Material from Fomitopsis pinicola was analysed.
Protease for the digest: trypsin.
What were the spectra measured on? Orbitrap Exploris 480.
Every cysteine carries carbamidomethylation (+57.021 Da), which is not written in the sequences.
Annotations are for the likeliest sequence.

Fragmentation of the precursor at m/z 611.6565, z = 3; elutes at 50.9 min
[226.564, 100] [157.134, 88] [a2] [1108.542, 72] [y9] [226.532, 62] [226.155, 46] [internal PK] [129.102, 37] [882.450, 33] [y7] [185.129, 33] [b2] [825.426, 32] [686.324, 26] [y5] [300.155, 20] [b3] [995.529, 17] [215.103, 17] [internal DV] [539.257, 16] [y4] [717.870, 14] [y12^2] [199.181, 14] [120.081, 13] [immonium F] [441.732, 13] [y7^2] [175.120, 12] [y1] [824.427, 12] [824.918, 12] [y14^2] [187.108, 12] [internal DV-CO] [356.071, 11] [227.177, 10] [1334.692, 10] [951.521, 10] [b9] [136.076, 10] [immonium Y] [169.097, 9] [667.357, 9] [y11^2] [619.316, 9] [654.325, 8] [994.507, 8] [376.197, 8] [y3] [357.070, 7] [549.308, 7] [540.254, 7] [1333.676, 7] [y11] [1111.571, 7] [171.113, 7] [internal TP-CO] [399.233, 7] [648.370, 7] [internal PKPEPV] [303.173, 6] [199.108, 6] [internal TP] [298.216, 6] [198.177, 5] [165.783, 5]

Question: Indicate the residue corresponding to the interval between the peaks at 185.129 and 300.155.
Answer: The gap amounts to 115.026; the matching residue is aspartate (D) at residue mass 115.027.

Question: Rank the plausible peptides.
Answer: AIDVTPKPEPVFYSNR
Probability: 99%

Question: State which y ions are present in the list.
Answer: y1, y3, y4, y5, y7, y9, y11, y12 and y14.